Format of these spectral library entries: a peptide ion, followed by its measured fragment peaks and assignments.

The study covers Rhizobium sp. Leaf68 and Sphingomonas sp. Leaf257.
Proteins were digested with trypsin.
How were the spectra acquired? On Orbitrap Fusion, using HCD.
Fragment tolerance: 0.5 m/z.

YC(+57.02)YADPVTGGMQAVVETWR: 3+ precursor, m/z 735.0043
    120.13;48
    136.04;64 [imm Y]
    159.08;15 [imm W]
    169.07;12
    175.09;34 [y1]
    181.11;38 [y2^2+]
    201.14;12
    213.05;13
    216.10;16
    233.13;11
    275.14;21
    292.10;47
    298.12;12
    324.13;45 [b2]
    361.18;18 [y2]
    395.14;12
    396.11;19
    404.22;23
    412.22;12
    462.22;30 [y3]
    475.22;14
    476.51;12
    478.23;25
    485.87;38
    487.08;18
    503.36;17
    505.23;19 [b9-H2O^2+]
    510.07;15
    542.89;23 [b10^2+]
    573.38;12
    591.35;82 [y4]
    592.27;17 [y4 isotope]
    617.37;56 [y11^2+]
    618.37;17
    628.27;14
    629.34;14
    655.17;21 [b5-H2O]
    671.29;16
    673.34;44 [b5]
    678.59;21
    690.38;100 [y5]
    691.48;29 [y5 isotope]
    729.57;12
    730.43;44
    731.50;16
    765.73;11
    770.27;12 [b6]
    789.46;64 [y6]
    790.45;21 [y6 isotope]
    792.74;42
    793.66;13
    830.45;26
    837.22;53
    860.50;67 [y7]
    861.49;20 [y7 isotope]
    869.37;31 [b7]
    874.69;24
    877.54;39
    878.44;14
    945.51;43
    971.48;13 [y8-NH3]
    988.57;32 [y8]
    1005.72;12
    1084.42;18 [b10]
Est. probability: 99%

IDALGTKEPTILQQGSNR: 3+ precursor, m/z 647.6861
    129.10;24
    157.11;11 [y1-H2O]
    175.11;16 [y1]
    183.15;13
    185.15;9
    199.16;12
    201.05;21 [a2]
    229.13;60 [b2]
    230.01;11
    240.17;10
    242.12;20
    272.15;19 [a3 or y2-NH3]
    287.06;10
    300.17;69 [b3]
    328.07;11
    336.30;22
    342.22;8
    367.24;8
    376.22;8 [y3]
    385.21;14 [a4]
    398.27;11
    413.33;10 [b4]
    416.26;23
    433.25;90 [y4]
    434.20;11 [y4 isotope]
    457.26;9
    481.68;8
    529.33;11
    543.32;11 [y5-H2O or a6]
    544.24;23 [y5-NH3]
    557.06;10
    558.06;8
    561.24;100 [y5]
    562.16;28 [y5 isotope]
    626.50;10
    654.36;9
    671.36;10
    672.33;34 [y6-NH3]
    673.30;9 [y6-NH3 isotope]
    677.64;8
    685.71;11
    689.35;90 [y6]
    690.39;27 [y6 isotope]
    709.50;9
    727.49;9
    765.04;42 [y14^2+]
    766.01;15
    767.45;10
    802.47;49 [y7]
    803.43;23 [y7 isotope]
    810.40;8 [b8-H2O]
    812.45;15
    821.60;14 [y15^2+]
    828.48;13 [b8]
    848.73;13
    857.16;26 [y16^2+]
    858.23;13
    905.78;9
    914.64;25 [y17^2+]
    915.49;13 [y8]
    1008.56;12 [b10-H2O]
    1026.57;21 [b10]
    1113.63;28 [y10]
    1114.61;12 [y10 isotope]
Est. probability: 99%

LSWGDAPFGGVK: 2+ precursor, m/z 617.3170
    120.09;13 [imm F]
    129.08;8 [y1-H2O]
    130.11;12 [y1-NH3]
    132.11;8
    147.04;7 [y1]
    155.07;6
    159.03;99 [imm W]
    160.06;15
    170.03;18
    173.11;26 [a2]
    187.10;10
    197.15;7
    201.11;20 [b2]
    215.15;35
    225.12;5
    227.07;6
    243.11;6
    244.06;7
    245.08;5
    246.13;19 [y2]
    256.08;6
    274.02;12
    275.06;6
    294.09;9
    303.13;10 [y3 or y6^2+]
    312.16;18
    323.24;15
    324.13;11
    330.16;8
    342.07;13
    343.02;5
    359.11;13 [a3]
    360.21;11 [y4]
    369.12;8 [b3-H2O]
    379.19;6
    396.91;10
    407.25;7
    413.14;7
    425.25;11
    426.15;7
    430.22;8
    431.33;5
    458.21;9
    508.69;29
    509.31;57
    517.61;9
    604.39;59 [y6]
    605.38;33
    628.30;5
    645.33;100
    646.24;20
    675.42;41 [y7]
    676.42;25
    790.45;24 [y8]
    791.46;17
    792.40;37
    793.30;7
    847.48;74 [y9]
    848.43;55
    849.42;9
    905.46;10
    992.60;19
    1033.47;10 [y10]
    1034.50;14
Est. probability: 99%

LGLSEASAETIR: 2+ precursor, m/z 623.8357
    120.07;18
    129.08;10
    136.02;13
    144.97;10
    147.08;32
    147.98;8
    171.07;14 [b2]
    173.07;9
    175.11;19 [y1]
    183.12;9
    189.03;10
    199.13;10
    201.15;34
    214.18;13
    215.11;16
    217.11;12
    229.10;13
    239.09;9
    258.04;9
    284.22;12 [b3]
    288.13;11 [y2]
    312.16;11
    344.10;16
    345.19;9
    353.17;8 [b4-H2O]
    369.23;13
    371.25;8
    387.17;9
    389.22;15 [y3]
    426.16;7
    427.11;10
    440.10;11
    458.18;7
    473.34;10
    475.24;8
    482.23;18 [b5-H2O]
    518.30;23 [y4]
    580.96;7
    589.38;25 [y5]
    605.56;15
    614.85;18 [precursor-H2O^2+]
    665.85;21
    671.47;82
    672.38;63
    673.38;30
    676.33;64 [y6]
    677.35;12 [y6 isotope]
    682.38;10
    703.56;8
    708.76;22
    709.50;17
    726.13;11
    747.38;100 [y7]
    748.40;17 [y7 isotope]
    752.10;19
    752.92;18
    828.61;11
    830.10;9
    866.92;10
    876.40;34 [y8]
    877.34;17 [y8 isotope]
    963.51;76 [y9]
    964.48;24 [y9 isotope]
    997.93;8
Est. probability: 99%